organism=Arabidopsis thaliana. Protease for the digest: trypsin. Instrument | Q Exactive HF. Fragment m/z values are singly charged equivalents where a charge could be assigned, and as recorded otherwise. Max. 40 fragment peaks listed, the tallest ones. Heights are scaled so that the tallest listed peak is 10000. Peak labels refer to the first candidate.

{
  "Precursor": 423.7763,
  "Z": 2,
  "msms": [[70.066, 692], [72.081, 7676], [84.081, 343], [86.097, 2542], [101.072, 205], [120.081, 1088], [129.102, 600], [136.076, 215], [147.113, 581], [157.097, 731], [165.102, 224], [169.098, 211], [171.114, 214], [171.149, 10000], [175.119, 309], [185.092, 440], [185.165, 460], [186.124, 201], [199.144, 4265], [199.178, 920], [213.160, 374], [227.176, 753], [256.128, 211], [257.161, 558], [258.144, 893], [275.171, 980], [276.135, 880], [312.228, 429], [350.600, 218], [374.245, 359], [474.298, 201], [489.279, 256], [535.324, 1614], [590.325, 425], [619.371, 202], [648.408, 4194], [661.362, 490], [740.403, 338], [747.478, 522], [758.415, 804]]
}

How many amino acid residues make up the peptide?
Residues: 7.

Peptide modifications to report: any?
No modification to report.

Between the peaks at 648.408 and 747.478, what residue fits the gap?
The observed gap, 99.070, agrees with the residue mass of valine (V), 99.068.

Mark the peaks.
147.113 = y1, 275.171 = y2, 535.324 = y4, 648.408 = y5, 747.478 = y6, 374.245 = y6^2, 199.144 = b2, 312.228 = b3, 129.102 = y1-H2O, 257.161 = y2-H2O, 258.144 = y2-NH3, 171.149 = a2, 185.165 = internal VL-CO, 213.160 = internal VL, 227.176 = internal LL, 276.135 = internal FQ, 72.081 = imm. V, 84.081 = imm. K-NH3, 86.097 = imm. L/I, 101.072 = imm. Q, 120.081 = imm. F

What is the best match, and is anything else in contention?
VVLLFQK - secure, 99%

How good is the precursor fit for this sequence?
The calculated m/z is 423.7760, so the error is +0.7 ppm.

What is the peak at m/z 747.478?
The ion observed at m/z 747.478 is y6. It represents the last 6 residues (VLLFQK), charge 1+.

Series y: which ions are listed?
y1, y2, y4, y5 and y6.